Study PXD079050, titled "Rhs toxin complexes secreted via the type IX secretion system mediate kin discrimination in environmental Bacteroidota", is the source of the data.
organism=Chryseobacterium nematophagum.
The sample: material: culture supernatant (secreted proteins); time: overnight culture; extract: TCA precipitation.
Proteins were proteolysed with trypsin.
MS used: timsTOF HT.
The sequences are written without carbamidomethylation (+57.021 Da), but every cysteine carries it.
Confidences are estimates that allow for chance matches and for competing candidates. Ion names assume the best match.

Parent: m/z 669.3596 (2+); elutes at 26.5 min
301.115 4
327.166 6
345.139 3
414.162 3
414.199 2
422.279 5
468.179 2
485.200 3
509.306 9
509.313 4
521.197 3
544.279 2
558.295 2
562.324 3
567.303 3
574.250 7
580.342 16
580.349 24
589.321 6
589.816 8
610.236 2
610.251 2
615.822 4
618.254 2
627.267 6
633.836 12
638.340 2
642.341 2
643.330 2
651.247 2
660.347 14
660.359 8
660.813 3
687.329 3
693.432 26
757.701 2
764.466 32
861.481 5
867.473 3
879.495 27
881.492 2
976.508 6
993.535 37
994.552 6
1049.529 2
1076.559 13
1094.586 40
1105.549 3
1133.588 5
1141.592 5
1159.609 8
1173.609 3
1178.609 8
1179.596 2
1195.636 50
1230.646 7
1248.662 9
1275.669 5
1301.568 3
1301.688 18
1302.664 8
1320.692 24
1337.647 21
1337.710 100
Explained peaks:
int. NDA 301.115
b4-H2O 327.166
int. NDAI 414.199
y3 422.279
y4 509.306
b6 574.250
y5 580.342
y11-H2O²⁺ 589.321
y11-NH3²⁺ 589.816
b7-H2O 627.267
y12²⁺ 633.836
prec-H2O²⁺ 660.347
y6 693.432
y7 764.466
y8-H2O 861.481
y8 879.495
y9-NH3 976.508
y9 993.535
y10-H2O 1076.559
y10 1094.586
b12-H2O 1173.609
y11-NH3 1178.609
y11 1195.636
y12-H2O 1248.662
prec 1337.710
ID: AATTNDAIASFKK (firm, 99%)
Monoisotopic mass: 1336.6987 Da; Mass error: +4.5 ppm; Cleavages seen: 10 of 12; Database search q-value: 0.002; Cleavage: one end was not made by the enzyme